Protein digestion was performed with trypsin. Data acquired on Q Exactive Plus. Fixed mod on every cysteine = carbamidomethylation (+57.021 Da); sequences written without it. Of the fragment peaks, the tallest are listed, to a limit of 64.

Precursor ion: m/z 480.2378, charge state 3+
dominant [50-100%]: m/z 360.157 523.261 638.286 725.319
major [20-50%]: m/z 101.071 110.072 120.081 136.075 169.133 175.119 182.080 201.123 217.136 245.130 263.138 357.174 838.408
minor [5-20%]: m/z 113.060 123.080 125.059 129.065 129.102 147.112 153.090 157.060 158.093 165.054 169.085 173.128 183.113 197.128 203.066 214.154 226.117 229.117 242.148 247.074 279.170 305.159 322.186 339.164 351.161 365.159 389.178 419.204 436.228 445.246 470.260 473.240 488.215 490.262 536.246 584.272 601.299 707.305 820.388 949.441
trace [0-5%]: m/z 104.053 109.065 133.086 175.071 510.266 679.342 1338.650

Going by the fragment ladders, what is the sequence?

At charge 3+, a precursor m/z of 480.2378 gives a neutral mass of 1437.692 Da.

y fragments, read from the C-terminus, starting with one water and one proton (19.018):
y1 175.119: +156.101 = R
y2 322.186: +147.067 = F
y3 436.228: +114.042 = N
y4 523.261: +87.033 = S
y5 638.286: +115.025 = D
y6 725.319: +87.033 = S
y7 838.408: +113.089 = L/I
Subtracting the last y ion from MH+: 600.29 = a gap, not read here

The b series goes from the N-terminus, and its starting value is a proton (1.007):
b2 245.130: +244.123 = a gap that fits F + P, or L/I + M (order open)
b3 360.157: +115.027 = D
b4 473.240: +113.083 = L/I
b5 601.299: +128.059 = Q

These steps get as far as [244.123]DLQLSDSNFR, leaving the gaps open. Any L could be I.

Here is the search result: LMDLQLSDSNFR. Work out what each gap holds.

244.123 Da is LM, whose residues add up to 244.125.
Calculated mass 1437.692 Da; observed 1437.692 Da.

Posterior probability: 99%
Peak annotations:
m/z 101.071: imm. Q
m/z 104.053: imm. M
m/z 120.081: imm. F
m/z 158.093: y1-17
m/z 173.128: int(LS-28)
m/z 175.071: int(SD-28)
m/z 175.119: y1
m/z 183.113: int(LS-18)
m/z 201.123: int(LS)
m/z 203.066: int(SD)
m/z 214.154: int(LQ-28)
m/z 217.136: a2
m/z 229.117: int(DL)
m/z 242.148: int(LQ)
m/z 245.130: b2
m/z 247.074: int(MD)
m/z 305.159: y2-17
m/z 322.186: y2
m/z 357.174: int(DLQ)
m/z 360.157: b3
m/z 419.204: y3-17
m/z 436.228: y3
m/z 445.246: a4
m/z 470.260: int(DLQL)
m/z 473.240: b4
m/z 488.215: int(MDLQ)
m/z 523.261: y4
m/z 584.272: b5-17
m/z 601.299: b5
m/z 638.286: y5
m/z 707.305: y6-18
m/z 725.319: y6
m/z 820.388: y7-18
m/z 838.408: y7
m/z 949.441: y8-17